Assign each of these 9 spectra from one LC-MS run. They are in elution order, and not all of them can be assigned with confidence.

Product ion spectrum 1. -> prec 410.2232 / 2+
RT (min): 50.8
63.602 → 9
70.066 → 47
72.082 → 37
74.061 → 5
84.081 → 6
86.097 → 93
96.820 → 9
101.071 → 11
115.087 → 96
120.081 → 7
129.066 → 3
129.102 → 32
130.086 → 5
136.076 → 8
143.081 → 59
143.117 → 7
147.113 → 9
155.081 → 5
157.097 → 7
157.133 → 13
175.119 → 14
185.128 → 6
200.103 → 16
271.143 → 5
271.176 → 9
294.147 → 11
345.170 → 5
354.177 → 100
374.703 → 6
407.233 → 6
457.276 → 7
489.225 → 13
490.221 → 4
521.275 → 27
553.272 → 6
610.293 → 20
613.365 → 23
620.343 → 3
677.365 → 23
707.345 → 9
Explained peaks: {"147.113": "y1", "294.147": "y2", "407.233": "y3", "521.275": "y4", "620.343": "y5", "677.365": "y6", "374.703": "y7^2", "143.081": "b2", "200.103": "b3", "129.102": "y1-18", "130.086": "y1-17", "457.276": "y4-64", "613.365": "y6-64", "115.087": "a2", "101.071": "AG-28 internal", "129.066": "AG internal", "157.097": "GV internal", "72.082": "immonium V", "84.081": "immonium K-17", "86.097": "immonium L/I"}
Putative peptide: AAGVNLM(+15.99)K
Assignment confidence: 0.99
Matched intensity: 61%

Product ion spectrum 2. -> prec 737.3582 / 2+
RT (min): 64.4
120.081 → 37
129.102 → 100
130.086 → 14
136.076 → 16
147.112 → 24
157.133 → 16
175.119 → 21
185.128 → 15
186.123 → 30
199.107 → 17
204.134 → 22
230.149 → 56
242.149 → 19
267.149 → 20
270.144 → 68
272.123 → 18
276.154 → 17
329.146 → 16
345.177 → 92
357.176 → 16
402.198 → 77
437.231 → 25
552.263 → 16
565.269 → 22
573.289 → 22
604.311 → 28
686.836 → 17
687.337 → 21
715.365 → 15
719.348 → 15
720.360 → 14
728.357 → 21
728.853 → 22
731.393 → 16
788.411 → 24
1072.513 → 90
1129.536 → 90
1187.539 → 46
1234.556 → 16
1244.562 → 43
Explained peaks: {"147.112": "y1", "276.154": "y2", "731.393": "y6", "788.411": "y7", "1129.536": "y10", "565.269": "y10^2", "1244.562": "y11", "686.836": "y12^2", "230.149": "b2", "345.177": "b3", "129.102": "y1-18", "130.086": "y1-17", "728.357": "precursor-18^2", "357.176": "AD(+57.02)L internal", "687.337": "y12^2 13C", "728.853": "precursor-18^2 13C"}
Putative peptide: TKDPEDGAD(+57.02)LVEK
Assignment confidence: 0.35
Next best: TKDPE(+57.02)DGADLVEK - 0.15; TKDPED(+57.02)GADLVEK - 0.15

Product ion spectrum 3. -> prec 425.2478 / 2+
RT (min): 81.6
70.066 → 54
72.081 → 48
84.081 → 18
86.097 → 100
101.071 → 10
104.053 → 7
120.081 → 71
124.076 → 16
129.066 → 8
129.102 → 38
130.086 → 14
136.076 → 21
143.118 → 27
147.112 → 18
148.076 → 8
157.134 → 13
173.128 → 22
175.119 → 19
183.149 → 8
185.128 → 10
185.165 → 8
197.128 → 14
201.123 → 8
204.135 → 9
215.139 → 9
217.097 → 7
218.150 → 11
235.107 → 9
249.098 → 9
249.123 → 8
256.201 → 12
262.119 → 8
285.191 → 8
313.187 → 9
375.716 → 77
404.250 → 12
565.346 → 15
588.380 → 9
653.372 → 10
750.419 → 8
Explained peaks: {"147.112": "y1", "218.150": "y2", "404.250": "y4", "262.119": "b2", "129.102": "y1-18", "130.086": "y1-17", "201.123": "y2-17", "72.081": "immonium V", "84.081": "immonium K-17", "86.097": "immonium L/I", "120.081": "immonium F"}
Putative peptide: FNAISVAK
Assignment confidence: 0.70

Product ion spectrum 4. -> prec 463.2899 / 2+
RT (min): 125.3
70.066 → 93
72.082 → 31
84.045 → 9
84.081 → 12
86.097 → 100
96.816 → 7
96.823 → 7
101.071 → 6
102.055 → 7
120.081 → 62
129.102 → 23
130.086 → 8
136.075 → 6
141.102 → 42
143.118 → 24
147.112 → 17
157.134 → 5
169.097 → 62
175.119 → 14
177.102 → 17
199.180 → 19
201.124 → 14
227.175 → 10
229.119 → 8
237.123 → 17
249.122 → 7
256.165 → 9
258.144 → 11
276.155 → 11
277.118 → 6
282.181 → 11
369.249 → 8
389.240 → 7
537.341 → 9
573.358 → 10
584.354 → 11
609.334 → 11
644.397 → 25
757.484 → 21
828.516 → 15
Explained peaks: {"147.112": "y1", "276.155": "y2", "389.240": "y3", "573.358": "y5", "644.397": "y6", "757.484": "y7", "828.516": "y8", "169.097": "b2", "282.181": "b3", "537.341": "b6", "129.102": "y1-18", "130.086": "y1-17", "258.144": "y2-18", "141.102": "a2", "199.180": "LI-28 internal", "227.175": "LI internal", "256.165": "AIA internal", "369.249": "IAAL internal", "70.066": "immonium P", "84.045": "immonium E-18", "84.081": "immonium K-17", "86.097": "immonium L/I", "102.055": "immonium E"}
Putative peptide: PAIAALIEK
Assignment confidence: 0.99
Matched intensity: 68%

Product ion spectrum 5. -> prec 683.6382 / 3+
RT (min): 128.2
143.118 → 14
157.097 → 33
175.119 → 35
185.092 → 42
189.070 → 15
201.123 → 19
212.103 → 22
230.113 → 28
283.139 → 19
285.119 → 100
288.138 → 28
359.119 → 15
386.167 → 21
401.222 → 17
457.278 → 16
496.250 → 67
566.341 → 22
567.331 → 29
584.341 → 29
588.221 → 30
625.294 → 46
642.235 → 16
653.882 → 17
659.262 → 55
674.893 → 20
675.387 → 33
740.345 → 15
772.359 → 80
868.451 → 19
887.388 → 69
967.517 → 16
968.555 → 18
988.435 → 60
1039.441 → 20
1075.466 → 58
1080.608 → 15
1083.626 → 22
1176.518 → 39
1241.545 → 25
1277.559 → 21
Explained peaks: {"175.119": "y1", "496.250": "y4", "625.294": "y5", "887.388": "y7", "988.435": "y8", "1075.466": "y9", "1176.518": "y10", "230.113": "b2", "588.221": "b6", "659.262": "b7", "212.103": "b2-18", "283.139": "b3-18", "359.119": "ADGD internal"}
Putative peptide: (+57.02)-ATADGDALTTSTDFEGTYR
Assignment confidence: 0.65

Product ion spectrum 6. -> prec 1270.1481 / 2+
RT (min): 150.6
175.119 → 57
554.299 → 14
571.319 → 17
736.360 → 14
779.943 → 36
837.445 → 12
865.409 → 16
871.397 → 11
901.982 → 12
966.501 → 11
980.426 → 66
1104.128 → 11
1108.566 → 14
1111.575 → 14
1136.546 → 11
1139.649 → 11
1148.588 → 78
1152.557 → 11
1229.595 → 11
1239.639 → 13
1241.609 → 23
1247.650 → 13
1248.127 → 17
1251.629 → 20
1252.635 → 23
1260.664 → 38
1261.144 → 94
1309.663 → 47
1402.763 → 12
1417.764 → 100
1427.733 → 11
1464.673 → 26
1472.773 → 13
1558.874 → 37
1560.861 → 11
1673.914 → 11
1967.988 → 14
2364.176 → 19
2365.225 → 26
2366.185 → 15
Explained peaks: {"175.119": "y1", "571.319": "y5", "1402.763": "y13", "1558.874": "y14", "779.943": "y14^2", "1673.914": "y15", "837.445": "y15^2", "901.982": "y16^2", "966.501": "y17^2", "1148.588": "y20^2", "736.360": "b6", "865.409": "b7", "980.426": "b8", "1136.546": "b9", "871.397": "b15^2", "1967.988": "b17", "2364.176": "b21", "554.299": "y5-17", "1260.664": "precursor-18^2", "1261.144": "precursor-17^2"}
Putative peptide: IEHQVEEDRSQSGVFLIGPLER selected as M+1
Assignment confidence: 0.90
Matched intensity: 57%

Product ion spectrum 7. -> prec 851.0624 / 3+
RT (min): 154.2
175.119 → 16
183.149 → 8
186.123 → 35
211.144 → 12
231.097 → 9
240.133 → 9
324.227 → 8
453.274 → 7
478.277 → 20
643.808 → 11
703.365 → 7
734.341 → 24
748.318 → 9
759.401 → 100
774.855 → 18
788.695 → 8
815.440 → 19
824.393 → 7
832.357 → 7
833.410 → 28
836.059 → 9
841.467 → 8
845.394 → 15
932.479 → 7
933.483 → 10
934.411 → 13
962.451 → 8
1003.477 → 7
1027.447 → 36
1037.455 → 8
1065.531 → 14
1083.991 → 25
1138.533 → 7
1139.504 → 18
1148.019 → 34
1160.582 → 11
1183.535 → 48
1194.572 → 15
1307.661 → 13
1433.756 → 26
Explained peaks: {"175.119": "y1", "478.277": "y4", "643.808": "y11^2", "774.855": "y13^2", "934.411": "y16^2", "1027.447": "y18^2", "1083.991": "y19^2", "1148.019": "y20^2", "1183.535": "y21^2", "1003.477": "b9", "1037.455": "b18^2", "1139.504": "y20-17^2", "240.133": "b2-17", "845.394": "precursor-17^3", "231.097": "ET internal"}
Putative peptide: K(+57.02)AQLGEGFDFDRETYGSDGVFR
Assignment confidence: 0.30
Next best: (+57.02)-KAQLGEGFDFDRETYGSDGVFR - 0.10

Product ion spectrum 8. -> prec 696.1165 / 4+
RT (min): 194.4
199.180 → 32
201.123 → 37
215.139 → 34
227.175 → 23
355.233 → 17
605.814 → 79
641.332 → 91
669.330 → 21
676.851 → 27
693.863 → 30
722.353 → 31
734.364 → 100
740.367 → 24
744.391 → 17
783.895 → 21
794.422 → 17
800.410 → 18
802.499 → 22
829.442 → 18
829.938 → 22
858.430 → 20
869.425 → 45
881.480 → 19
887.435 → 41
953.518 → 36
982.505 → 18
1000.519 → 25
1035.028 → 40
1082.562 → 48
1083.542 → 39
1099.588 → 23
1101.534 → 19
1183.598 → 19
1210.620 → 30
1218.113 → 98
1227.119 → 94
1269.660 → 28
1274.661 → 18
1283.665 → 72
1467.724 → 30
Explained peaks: {"215.139": "y2", "227.175": "b2", "355.233": "b3", "953.518": "b8", "1082.562": "b9", "1210.620": "b10", "605.814": "b10^2", "641.332": "b11^2", "676.851": "b12^2", "1467.724": "b13", "734.364": "b13^2", "783.895": "b14^2", "1035.028": "b18^2", "1183.598": "b21^2", "1227.119": "b22^2", "1283.665": "b23^2", "1218.113": "b22-18^2", "1274.661": "b23-18^2", "199.180": "a2", "201.123": "SL internal"}
Putative peptide: LLQVAHQYEQAADVFAQRPEASLVP selected as M+1
Assignment confidence: 0.99
Matched intensity: 66%

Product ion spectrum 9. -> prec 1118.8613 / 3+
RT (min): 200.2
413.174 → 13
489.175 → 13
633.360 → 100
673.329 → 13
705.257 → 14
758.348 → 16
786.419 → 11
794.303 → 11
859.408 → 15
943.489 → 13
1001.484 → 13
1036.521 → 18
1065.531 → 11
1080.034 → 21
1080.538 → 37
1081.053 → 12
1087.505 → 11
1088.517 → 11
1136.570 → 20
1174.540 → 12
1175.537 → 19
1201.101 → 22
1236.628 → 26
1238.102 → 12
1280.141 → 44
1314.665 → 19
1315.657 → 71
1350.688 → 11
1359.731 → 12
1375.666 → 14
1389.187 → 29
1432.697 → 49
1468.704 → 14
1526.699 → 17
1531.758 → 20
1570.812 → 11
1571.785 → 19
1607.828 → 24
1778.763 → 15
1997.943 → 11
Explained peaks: {"633.360": "y5", "1570.812": "y14", "943.489": "y17^2", "1036.521": "y19^2", "1080.034": "y20^2", "1136.570": "y21^2", "1201.101": "y22^2", "1236.628": "y23^2", "1280.141": "y24^2", "1315.657": "y25^2", "1389.187": "y26^2", "1432.697": "y27^2", "489.175": "b6", "794.303": "b9", "705.257": "b8-18", "1080.538": "y20^2 13C"}
Putative peptide: DGMGGASFASAELSADSLDDRPAVQVGDPFLEK selected as M+2
Assignment confidence: 0.90
Matched intensity: 59%

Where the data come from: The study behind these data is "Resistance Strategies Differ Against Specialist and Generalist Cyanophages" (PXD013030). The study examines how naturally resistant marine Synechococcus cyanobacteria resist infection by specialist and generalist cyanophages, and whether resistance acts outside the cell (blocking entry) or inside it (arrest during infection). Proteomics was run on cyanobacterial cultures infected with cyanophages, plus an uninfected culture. Protease: trypsin. Instrument: Q Exactive, HCD.